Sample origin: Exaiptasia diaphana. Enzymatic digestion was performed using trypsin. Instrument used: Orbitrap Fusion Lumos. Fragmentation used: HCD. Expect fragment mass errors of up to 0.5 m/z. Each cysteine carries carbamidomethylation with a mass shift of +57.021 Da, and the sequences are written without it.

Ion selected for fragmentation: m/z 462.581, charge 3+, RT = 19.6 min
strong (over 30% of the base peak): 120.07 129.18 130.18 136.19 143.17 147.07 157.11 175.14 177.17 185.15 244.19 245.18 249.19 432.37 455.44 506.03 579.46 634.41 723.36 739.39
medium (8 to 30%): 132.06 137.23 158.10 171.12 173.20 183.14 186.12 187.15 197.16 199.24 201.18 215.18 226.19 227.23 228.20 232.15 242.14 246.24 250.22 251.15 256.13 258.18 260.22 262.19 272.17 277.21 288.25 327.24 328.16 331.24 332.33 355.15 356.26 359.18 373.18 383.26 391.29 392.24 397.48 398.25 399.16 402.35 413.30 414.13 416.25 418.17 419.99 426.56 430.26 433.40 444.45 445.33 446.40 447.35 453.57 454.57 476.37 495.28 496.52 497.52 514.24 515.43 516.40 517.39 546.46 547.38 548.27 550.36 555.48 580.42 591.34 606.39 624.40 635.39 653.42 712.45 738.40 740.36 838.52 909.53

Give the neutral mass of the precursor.
With 1.00728 as the proton mass, (m/z − 1.00728) × 3 = 1384.721 Da.

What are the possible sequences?
YIVTAGQHNLNR
Chance of being right: 99%

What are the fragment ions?
- 175.14: y1 +R
- 402.35: y3 +LN
- 516.40: y4 +N
- 653.42: y5 +H
- 391.29: y6^2 +Q
- 838.52: y7 +G
- 419.99: y7^2
- 909.53: y8 +A
- 455.44: y8^2
- 506.03: y9^2 +T
- 555.48: y10^2 +V
- 277.21: b2 +YI
- 606.39: b11^2
- 157.11: y1-18
- 249.19: a2
- 136.19: immonium Y

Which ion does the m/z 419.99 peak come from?
mz=419.99; ion=y7^2; description=the last 7 residues (GQHNLNR), charge 2+

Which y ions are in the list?
y1, y3, y4, y5, y6, y7, y8, y9 and y10.

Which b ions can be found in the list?
b2 and b11.

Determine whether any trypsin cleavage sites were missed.
No site was missed.